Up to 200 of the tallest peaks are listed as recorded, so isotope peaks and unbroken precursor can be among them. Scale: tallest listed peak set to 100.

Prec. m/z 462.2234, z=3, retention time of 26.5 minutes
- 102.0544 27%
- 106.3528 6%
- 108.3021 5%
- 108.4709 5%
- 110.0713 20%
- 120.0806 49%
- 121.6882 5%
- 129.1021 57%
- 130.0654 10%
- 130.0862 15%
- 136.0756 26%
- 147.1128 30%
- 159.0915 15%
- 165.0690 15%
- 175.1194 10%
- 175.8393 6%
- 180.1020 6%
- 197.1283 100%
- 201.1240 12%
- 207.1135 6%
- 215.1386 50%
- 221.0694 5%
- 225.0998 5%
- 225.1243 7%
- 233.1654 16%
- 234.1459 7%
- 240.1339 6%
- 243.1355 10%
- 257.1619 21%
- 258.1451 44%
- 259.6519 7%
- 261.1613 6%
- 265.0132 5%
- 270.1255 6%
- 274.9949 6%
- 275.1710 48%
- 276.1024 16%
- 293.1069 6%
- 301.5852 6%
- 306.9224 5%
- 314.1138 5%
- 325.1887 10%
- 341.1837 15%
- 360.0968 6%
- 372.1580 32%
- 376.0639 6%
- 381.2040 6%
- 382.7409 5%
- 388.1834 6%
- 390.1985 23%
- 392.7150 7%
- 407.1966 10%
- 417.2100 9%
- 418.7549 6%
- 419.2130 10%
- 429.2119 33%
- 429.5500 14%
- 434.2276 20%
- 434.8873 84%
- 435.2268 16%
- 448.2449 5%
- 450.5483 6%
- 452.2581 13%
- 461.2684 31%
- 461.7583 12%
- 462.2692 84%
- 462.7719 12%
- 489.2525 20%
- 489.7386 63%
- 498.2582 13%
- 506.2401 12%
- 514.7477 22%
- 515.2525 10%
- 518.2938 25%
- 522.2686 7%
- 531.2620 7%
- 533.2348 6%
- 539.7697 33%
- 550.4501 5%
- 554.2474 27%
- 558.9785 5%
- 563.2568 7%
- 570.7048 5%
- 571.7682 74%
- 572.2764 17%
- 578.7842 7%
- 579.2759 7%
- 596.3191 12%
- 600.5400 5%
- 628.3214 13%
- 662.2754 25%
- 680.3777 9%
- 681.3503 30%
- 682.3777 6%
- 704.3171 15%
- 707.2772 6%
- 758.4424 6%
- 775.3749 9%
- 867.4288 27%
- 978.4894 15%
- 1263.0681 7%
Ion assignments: 147.1128 is y(1); 275.1710 is y(2); 390.1985 is y(3); 518.2938 is y(4); 259.6519 is y(4) 2+; 681.3503 is y(5); 341.1837 is y(5) 2+; 867.4288 is y(6); 434.2276 is y(6) 2+; 498.2582 is y(7) 2+; 571.7682 is y(8) 2+; 628.3214 is y(9) 2+; 419.2130 is y(9) 3+; 243.1355 is b(2); 704.3171 is b(5); 129.1021 is y(1)-H2O; 130.0862 is y(1)-NH3; 257.1619 is y(2)-H2O; 258.1451 is y(2)-NH3; 978.4894 is y(7)-NH3; 489.2525 is y(7)-H2O 2+; 489.7386 is y(7)-NH3 2+; 539.7697 is y(8)-CH4SO 2+; 563.2568 is y(8)-NH3 2+; 225.1243 is b(2)-H2O; 372.1580 is b(3)-H2O; 102.0544 is a(1); 215.1386 is a(2); 276.1024 is int M(ox)Q; 407.1966 is int YKD; 136.0756 is imm. Y; 159.0915 is imm. W
Best match: ELM(ox)QWYKDQK (confidence 0.99)
Chemical formula: C62H93N15O19S; Error: -0.7 ppm; Intensity explained: 47%; From protein: Serine/threonine-protein phosphatase 5 (PPP5C, P53041); Order not shown by the fragments: none

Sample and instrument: Taxonomy: Homo sapiens. Proteolysis was carried out with trypsin. The fragments were produced by HCD.